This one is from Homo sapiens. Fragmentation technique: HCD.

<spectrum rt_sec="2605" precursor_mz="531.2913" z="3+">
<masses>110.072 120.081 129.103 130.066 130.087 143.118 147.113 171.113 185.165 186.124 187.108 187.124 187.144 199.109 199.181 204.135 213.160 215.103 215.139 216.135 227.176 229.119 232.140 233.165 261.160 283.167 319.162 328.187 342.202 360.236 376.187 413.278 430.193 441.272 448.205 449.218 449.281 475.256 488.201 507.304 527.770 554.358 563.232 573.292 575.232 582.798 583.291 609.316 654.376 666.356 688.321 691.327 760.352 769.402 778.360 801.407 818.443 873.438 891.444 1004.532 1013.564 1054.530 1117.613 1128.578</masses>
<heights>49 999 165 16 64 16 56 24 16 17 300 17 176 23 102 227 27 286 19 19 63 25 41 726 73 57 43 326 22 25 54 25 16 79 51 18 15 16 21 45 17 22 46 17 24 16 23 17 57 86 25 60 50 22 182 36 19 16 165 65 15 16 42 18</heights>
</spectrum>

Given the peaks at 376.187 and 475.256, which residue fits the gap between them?
Gap of 99.069 observed, consistent with residue mass 99.068 for valine (V).

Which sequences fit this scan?
FIDVLLLSKDEDGK
Estimated confidence: firm
Also possible: none found

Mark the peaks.
imm(F) 120.081, y1-H2O 129.103, y1-NH3 130.087, y1 147.113, int(VL-CO) 185.165, y2-H2O 186.124, y2-NH3 187.108, int(LL-CO) 199.181, y2 204.135, int(VL) 213.160, int(DV) 215.103, int(SK) 216.135, int(LL) 227.176, int(ID) 229.119, a2 233.165, b2 261.160, y3 319.162, int(IDV) 328.187, b3 376.187, y4-H2O 430.193, int(IDVL) 441.272, y4 448.205, b4 475.256, int(KDED) 488.201, y5 563.232, y12++ 666.356, y6 691.327, y7-H2O 760.352, y7 778.360, y8-H2O 873.438, y8 891.444, y9 1004.532, y10 1117.613

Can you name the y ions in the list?
y1, y2, y3, y4, y5, y6, y7, y8, y9, y10 and y12.

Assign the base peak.
The ion at m/z 120.081 is imm(F), corresponding to the immonium ion of phenylalanine.

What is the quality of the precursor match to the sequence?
+1.0 ppm, based on a calculated m/z of 531.2908.